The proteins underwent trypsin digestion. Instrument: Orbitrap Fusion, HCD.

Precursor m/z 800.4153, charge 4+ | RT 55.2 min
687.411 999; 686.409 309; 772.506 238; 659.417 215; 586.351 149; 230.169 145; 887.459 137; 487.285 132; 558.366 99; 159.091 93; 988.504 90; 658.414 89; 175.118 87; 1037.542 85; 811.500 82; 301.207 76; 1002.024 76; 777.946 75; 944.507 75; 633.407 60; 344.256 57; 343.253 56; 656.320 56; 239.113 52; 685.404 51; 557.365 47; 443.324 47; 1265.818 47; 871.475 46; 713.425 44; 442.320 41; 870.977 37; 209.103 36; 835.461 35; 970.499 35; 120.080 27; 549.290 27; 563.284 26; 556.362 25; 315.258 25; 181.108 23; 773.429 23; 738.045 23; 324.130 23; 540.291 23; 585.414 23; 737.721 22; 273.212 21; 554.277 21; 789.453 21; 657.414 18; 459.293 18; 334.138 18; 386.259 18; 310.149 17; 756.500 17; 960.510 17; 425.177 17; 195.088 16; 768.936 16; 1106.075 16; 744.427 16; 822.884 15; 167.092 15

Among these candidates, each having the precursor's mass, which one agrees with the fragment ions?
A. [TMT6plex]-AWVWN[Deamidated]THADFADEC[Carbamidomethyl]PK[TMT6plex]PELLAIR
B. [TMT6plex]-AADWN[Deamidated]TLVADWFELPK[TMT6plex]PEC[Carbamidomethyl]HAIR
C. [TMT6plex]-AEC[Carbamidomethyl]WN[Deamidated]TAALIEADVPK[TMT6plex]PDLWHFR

A

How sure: fairly confident
Fragment ions: {"120.080": "immonium F", "159.091": "immonium W", "175.118": "y1", "230.169": "tag ion", "273.212": "a1", "301.207": "b1", "310.149": "THA internal", "324.130": "HAD internal", "334.138": "ADF internal", "425.177": "N[Deamidated]THA internal", "459.293": "a2", "487.285": "b2", "554.277": "b7-H2O++", "558.366": "a3", "563.284": "b7++", "585.414": "y5", "586.351": "b3", "633.407": "y9++", "656.320": "b9++", "713.425": "y10++", "737.721": "y17+++", "768.936": "y11-H2O++", "777.946": "y11++", "811.500": "y7", "822.884": "b12++", "835.461": "y12++", "870.977": "y13++", "871.475": "y13++ isotope", "887.459": "b5", "944.507": "y14++", "960.510": "a6", "970.499": "b6-H2O", "988.504": "b6", "1002.024": "y15++", "1037.542": "y16++", "1106.075": "y17++", "1265.818": "y9"}